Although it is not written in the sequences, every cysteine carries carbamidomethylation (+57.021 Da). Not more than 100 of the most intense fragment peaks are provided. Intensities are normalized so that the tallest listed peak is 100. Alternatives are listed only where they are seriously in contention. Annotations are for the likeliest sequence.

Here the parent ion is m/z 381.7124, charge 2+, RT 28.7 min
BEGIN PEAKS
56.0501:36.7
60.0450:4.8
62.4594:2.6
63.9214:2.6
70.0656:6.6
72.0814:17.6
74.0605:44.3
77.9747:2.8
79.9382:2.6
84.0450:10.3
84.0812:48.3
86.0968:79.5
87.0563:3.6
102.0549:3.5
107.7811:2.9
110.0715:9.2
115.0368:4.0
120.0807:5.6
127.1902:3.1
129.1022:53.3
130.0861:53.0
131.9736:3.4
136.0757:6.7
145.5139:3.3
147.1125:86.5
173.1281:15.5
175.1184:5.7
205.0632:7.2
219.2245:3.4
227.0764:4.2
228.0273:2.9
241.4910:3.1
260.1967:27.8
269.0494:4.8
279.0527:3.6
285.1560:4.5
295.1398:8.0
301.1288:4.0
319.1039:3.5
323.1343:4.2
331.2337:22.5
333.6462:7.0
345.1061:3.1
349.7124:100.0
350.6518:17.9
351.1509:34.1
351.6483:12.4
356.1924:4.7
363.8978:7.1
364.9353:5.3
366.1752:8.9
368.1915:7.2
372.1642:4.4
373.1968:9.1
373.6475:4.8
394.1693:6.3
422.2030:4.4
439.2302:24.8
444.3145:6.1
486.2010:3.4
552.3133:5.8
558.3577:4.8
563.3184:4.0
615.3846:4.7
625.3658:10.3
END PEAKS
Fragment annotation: K-NH3 immonium (84.08), L/I immonium (86.10), N immonium (87.06), y1-H2O (129.10), y1-NH3 (130.09), y1 (147.11), b2 (205.06), y2 (260.20), internal GNL (285.16), b3 (319.10), y3 (331.23), parent-CH4SO++ (349.71), internal GNLA (356.19), b4-CH4SO (368.19), parent-NH3++ (373.20), b5-CH4SO (439.23), y4 (444.31), b5-NH3 (486.20), b6-CH4SO (552.31), y5 (558.36), y6 (615.38)
Call: M[Oxidation]GNLAIK
P(correct): 99%
Calculated mass: 761.4106 Da; Precursor error: -0.4 ppm; Explained intensity: 61%; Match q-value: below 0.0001; Source protein: acetate--CoA ligase (BATR1942_12650, A0ABM5M020)

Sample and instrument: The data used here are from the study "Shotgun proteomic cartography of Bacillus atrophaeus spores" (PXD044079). The origin of the sample is Bacillus atrophaeus ATCC 9372. Sample conditions: strain: ATCC 9372; material: spores; extract: SDS-PAGE single band, trypsin digest. The protein sample was treated with trypsin for digestion. Instrument = Q Exactive HF.